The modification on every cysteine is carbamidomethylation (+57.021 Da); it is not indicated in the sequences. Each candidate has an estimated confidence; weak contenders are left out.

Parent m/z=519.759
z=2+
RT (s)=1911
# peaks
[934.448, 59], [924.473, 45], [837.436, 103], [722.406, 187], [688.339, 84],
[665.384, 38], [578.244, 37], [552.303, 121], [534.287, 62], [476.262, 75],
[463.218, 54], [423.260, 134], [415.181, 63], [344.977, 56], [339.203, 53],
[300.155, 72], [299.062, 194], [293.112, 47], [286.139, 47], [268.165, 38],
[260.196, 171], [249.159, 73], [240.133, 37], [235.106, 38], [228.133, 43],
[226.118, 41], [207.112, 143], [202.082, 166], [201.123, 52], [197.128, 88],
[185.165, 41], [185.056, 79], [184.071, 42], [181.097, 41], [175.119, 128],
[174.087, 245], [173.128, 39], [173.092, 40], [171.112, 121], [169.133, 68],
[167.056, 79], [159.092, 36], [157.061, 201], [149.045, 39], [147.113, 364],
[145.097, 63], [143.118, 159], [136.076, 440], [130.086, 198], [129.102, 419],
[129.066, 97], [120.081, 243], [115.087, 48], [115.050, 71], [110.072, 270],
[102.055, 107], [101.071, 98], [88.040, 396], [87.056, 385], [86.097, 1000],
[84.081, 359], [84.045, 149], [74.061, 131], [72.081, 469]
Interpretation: NSDGLEYIK (99%)
Modifications: none
Chemical formula: C45H71N11O17
Share of listed intensity explained: 64%
Backbone bonds with an ion: 8 of 8
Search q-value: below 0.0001
Source protein: Glucose-6-phosphate 1-epimerase (PTTT1_LOCUS5331, A0A8J9X038)
Protein's organism: Phaeodactylum tricornutum
Measured neutral mass: 1037.503 Da
Fragment assignments: y1 = 147.113, y2 = 260.196, y3 = 423.260, y4 = 552.303, y5 = 665.384, y6 = 722.406, y7 = 837.436, y8 = 924.473, b2 = 202.082, y1-H2O = 129.102, y1-NH3 = 130.086, y4-H2O = 534.287, b2-H2O = 184.071, b2-NH3 = 185.056, a1 = 87.056, a2 = 174.087, internal GL-CO = 143.118, internal GL = 171.112, internal DGL = 286.139, internal EY = 293.112, internal GLE = 300.155, internal DGLE = 415.181, internal GLEY = 463.218, immonium E-H2O = 84.045, immonium K-NH3 = 84.081, immonium L/I = 86.097, immonium D = 88.040, immonium E = 102.055, immonium Y = 136.076

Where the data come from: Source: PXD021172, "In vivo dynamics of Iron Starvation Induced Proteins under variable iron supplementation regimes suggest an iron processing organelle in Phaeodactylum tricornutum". Species of origin: Phaeodactylum tricornutum. Sample details: material: cells. Proteolysis: trypsin. Data acquired on Q Exactive Plus.